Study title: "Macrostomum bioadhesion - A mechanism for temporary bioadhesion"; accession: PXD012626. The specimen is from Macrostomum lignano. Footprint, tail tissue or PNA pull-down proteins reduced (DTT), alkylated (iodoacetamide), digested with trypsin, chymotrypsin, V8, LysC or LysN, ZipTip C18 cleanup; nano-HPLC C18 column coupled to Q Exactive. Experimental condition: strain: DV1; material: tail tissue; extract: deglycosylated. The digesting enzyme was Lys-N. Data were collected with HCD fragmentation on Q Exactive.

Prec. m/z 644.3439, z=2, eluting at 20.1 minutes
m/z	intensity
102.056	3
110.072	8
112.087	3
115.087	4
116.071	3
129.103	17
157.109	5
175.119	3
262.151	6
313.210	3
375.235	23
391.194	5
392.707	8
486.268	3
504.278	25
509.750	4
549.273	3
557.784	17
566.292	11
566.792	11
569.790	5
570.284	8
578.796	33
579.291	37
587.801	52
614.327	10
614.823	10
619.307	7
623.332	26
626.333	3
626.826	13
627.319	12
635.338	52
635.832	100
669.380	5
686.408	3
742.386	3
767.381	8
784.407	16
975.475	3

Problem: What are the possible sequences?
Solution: RRNLEDESRL (99%)

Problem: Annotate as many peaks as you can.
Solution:
- 375.235: y3 +SRL
- 504.278: y4 +E
- 619.307: y5 +D
- 975.475: y8 +NLE
- 566.292: y9^2+ +R
- 313.210: b2 +RR
- 669.380: b5 +NLE
- 784.407: b6 +D
- 392.707: b6^2+
- 578.796: b9^2+ +ESR
- 486.268: y4-H2O
- 557.784: y9-NH3^2+
- 767.381: b6-NH3
- 569.790: b9-H2O^2+
- 570.284: b9-NH3^2+
- 635.338: prec-H2O^2+
- 635.832: prec-NH3^2+
- 102.056: Imm-E
- 112.087: Imm-R-NH3
- 566.792: y9^2+ 13C

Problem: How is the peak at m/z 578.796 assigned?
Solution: m/z 578.796 is due to b9^2+, that is, the first 9 residues (RRNLEDESR), charge 2+.

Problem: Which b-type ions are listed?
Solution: b2, b5, b6 and b9.